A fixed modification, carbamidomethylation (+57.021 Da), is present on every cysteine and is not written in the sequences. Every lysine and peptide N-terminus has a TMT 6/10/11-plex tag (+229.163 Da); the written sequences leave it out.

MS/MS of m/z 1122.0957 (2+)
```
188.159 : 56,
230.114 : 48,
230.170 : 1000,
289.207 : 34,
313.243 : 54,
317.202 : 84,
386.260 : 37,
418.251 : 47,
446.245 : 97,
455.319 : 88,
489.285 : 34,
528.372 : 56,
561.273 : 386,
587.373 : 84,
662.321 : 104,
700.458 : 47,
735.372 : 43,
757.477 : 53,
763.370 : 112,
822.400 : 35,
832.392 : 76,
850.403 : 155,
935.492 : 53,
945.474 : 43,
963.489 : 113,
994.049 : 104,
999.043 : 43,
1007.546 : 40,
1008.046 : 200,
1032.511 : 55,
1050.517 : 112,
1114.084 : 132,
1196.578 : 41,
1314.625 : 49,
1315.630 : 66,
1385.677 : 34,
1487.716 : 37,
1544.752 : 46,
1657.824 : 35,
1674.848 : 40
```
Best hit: SEDTTSLSYTATGLKPN, 99%
Molecular formula: C91[13C]8H161N21[15N]2O35; Precursor error: +1.5 ppm; Bonds covered: 14 of 16; Measured neutral mass: 2242.177 Da; Cleavage: one end was not made by the enzyme; Order not fixed by the main ion series: Y9-T10, P16-N17
Peak identities:
230.17: intact tag
561.27: b3
850.40: b6
963.49: b7
763.37: b5
1050.52: b8
662.32: b4
446.25: b2
455.32: internal KP
317.20: b1
587.37: y3
832.39: b6-H2O
1315.63: b10 isotope
528.37: internal GLK
1032.51: b8-H2O
935.49: a7
757.48: y5
1314.63: b10
230.11: y2
700.46: y4
418.25: a2
735.37: a5
999.04: b15-NH3^2
945.47: b7-H2O
1007.55: b15^2
289.21: a1
1385.68: b11

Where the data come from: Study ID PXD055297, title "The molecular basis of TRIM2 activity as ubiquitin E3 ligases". The study covers Homo sapiens and Mus musculus. Sample details: method: TMT isobaric labelling, high pH reversed-phase fractionation, nanoLC-MS/MS DDA; fraction: fraction 11. enzyme=trypsin. Fragmented by HCD.